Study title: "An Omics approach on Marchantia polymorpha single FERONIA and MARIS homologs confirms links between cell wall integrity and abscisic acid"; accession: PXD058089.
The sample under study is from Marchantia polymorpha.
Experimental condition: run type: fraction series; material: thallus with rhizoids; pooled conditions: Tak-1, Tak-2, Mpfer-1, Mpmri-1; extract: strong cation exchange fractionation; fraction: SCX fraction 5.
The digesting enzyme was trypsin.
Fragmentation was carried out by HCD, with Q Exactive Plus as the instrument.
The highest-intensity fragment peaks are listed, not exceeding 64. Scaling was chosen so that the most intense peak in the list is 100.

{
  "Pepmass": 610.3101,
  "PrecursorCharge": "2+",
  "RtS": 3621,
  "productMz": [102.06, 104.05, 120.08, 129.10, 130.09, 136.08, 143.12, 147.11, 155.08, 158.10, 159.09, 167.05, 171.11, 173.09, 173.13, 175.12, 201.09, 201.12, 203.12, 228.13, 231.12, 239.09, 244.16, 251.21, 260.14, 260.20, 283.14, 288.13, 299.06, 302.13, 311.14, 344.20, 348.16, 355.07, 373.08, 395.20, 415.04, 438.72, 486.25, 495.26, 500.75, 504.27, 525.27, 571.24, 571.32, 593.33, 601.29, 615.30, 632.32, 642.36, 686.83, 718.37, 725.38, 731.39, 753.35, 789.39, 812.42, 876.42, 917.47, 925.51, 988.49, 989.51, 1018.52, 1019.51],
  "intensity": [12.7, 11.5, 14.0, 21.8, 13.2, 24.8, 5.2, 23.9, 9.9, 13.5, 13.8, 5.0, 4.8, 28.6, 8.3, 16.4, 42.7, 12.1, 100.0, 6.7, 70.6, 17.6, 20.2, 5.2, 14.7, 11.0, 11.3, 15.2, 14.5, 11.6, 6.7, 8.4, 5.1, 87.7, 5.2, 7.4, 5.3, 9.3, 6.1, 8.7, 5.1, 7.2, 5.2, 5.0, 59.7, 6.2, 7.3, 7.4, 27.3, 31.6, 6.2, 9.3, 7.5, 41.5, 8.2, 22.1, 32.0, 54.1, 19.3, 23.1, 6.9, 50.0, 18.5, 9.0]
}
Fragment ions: 203.12 (a2), 231.12 (b2), 571.32 (y5), 876.42 (y8), 989.51 (y9), 812.42 (y8-CH4SO), 642.36 (y6), 925.51 (y9-CH4SO), 789.39 (y7), 175.12 (y1), 102.06 (immonium E), 104.05 (immonium M), 438.72 (y8 2+), 495.26 (y9 2+), 344.20 (b3), 395.20 (y7 2+), 486.25 (y9-H2O 2+), 348.16 (int. LSM[Oxidation])
First choice: MVLSM[Oxidation]APGLER
Estimated confidence: 99%
Formula: C51H90N14O16S2; Bonds covered: 6 of 10; Protein: sulfate adenylyltransferase (AXG93_2767s1070, A0A176VUX1); Position in protein: 409-419; Order taken from the database: M1-V2, P7-E10